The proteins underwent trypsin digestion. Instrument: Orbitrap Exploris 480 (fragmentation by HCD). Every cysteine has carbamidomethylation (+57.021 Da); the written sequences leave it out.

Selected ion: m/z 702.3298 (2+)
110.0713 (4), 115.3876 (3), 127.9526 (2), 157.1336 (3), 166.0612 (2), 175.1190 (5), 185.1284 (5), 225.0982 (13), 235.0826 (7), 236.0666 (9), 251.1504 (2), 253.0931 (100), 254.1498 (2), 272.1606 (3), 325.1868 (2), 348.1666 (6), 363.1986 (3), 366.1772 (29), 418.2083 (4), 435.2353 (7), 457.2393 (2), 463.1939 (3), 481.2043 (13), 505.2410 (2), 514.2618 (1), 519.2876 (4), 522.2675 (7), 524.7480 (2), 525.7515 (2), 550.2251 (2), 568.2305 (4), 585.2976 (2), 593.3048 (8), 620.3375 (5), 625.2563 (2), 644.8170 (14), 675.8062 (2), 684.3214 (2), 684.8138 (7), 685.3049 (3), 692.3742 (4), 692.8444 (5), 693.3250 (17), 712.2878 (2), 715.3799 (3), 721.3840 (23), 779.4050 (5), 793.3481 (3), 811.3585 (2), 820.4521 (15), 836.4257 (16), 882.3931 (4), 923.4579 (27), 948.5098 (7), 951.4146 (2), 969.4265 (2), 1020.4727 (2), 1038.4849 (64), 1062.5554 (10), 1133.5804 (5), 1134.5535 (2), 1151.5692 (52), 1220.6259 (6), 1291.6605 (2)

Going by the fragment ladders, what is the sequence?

Precursor m/z = 702.3298, charge = 2+, neutral mass = 1402.645 Da.

Stepping through the y ions from the C-terminus, beginning from water plus a proton (19.018):
y1 175.1190: +156.1012 = R
y3 435.2353: +260.1163 = a gap consistent with L/I + M(+15.99), or P + Y
y4 522.2675: +87.0322 = S
y5 593.3048: +71.0373 = A
y6 692.3742: +99.0694 = V
y7 779.4050: +87.0308 = S
y8 836.4257: +57.0207 = G
y9 923.4579: +87.0322 = S
y10 1038.4849: +115.0270 = D
y11 1151.5692: +113.0843 = L/I
From the last y ion up to MH+: 252.08 = a gap consistent with D + H

Take a proton (1.007) as the start and read the b series from the N-terminus:
b2 253.0931: +252.0858 = a gap consistent with D + H
b3 366.1772: +113.0841 = L/I
b4 481.2043: +115.0271 = D
b5 568.2305: +87.0262 = S
b6 625.2563: +57.0258 = G
b7 712.2878: +87.0315 = S
b8 811.3585: +99.0707 = V
b9 882.3931: +71.0346 = A
b10 969.4265: +87.0334 = S
(MH+ - H2O) less the final b ion: 416.22 = an unresolved gap

Together the steps give (252.0858 Da)LDSGSVAS(260.1163 Da)R, with each open stretch written as its mass. I and L are not distinguished.

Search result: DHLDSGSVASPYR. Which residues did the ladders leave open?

DH accounts for the 252.0858 gap (calc. 252.086).
PY accounts for the 260.1163 gap (calc. 260.116).
The whole peptide comes to 1402.648 Da, against 1402.645 measured.

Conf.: very high, 99%
Peak assignments:
175.1190	y1
435.2353	y3
522.2675	y4
593.3048	y5
692.3742	y6
779.4050	y7
836.4257	y8
923.4579	y9
1038.4849	y10
1151.5692	y11
644.8170	y12 2+
253.0931	b2
366.1772	b3
481.2043	b4
568.2305	b5
625.2563	b6
712.2878	b7
811.3585	b8
882.3931	b9
969.4265	b10
418.2083	y3-NH3
505.2410	y4-NH3
1020.4727	y10-H2O
235.0826	b2-H2O
348.1666	b3-H2O
463.1939	b4-H2O
550.2251	b5-H2O
793.3481	b8-H2O
951.4146	b10-H2O
225.0982	a2
693.3250	prec-H2O 2+
251.1504	internal-HL
110.0713	imm(H)
Probable second peptide in the scan: IASANQVTTGVTSR (2+), giving b2 185.1284, b3 272.1606, y3 363.1986, b5 457.2393, y5 519.2876, b6 585.2976, y6 620.3375, y7 721.3840, y8 820.4521, y9 948.5098, y10 1062.5554, y12 1220.6259, y13 1291.6605